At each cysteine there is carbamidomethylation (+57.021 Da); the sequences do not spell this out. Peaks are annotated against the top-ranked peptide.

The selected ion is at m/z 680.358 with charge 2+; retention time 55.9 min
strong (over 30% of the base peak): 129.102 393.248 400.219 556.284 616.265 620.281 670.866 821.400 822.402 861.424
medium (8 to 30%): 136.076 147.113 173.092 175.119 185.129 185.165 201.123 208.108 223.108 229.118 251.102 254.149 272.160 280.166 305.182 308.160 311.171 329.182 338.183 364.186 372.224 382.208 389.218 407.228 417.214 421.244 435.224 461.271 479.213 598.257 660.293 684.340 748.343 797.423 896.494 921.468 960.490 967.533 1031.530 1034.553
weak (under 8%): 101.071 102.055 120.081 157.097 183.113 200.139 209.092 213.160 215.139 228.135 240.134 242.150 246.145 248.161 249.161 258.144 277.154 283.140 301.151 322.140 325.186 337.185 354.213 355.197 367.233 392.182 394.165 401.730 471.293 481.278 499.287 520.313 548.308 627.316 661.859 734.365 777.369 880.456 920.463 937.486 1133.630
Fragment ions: 175.12 = y(1) +R, 620.28 = y(6), 748.34 = y(7) +Q, 861.42 = y(8) +I, 960.49 = y(9) +V, 1031.53 = y(10) +A, 228.14 = b(3) +AGV, 329.18 = b(4) +T, 400.22 = b(5) +A, 499.29 = b(6) +V, 556.28 = y(6)-CH4SO, 684.34 = y(7)-CH4SO, 797.42 = y(8)-CH4SO, 896.49 = y(9)-CH4SO, 967.53 = y(10)-CH4SO, 311.17 = b(4)-H2O, 382.21 = b(5)-H2O, 481.28 = b(6)-H2O, 101.07 = a(2), 200.14 = a(3), 372.22 = a(5), 471.29 = a(6), 240.13 = int(GVT-H2O), 254.15 = int(VTA-H2O), 258.14 = int(GVT), 272.16 = int(VTA), 283.14 = int(QPG)
Potential peptides:
  AGVTAVIQPGGSM(ox)R - 0.99
PTMs: oxidation on M13 | Elemental formula: C56H98N18O19S | Matched intensity: 34% | Bond coverage: 7 of 13 | Observed mass: 1358.701 Da | Order not shown by the fragments: A1-V3, P9-M13

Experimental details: For digestion, trypsin was used. The peptides were measured on Q Exactive HF.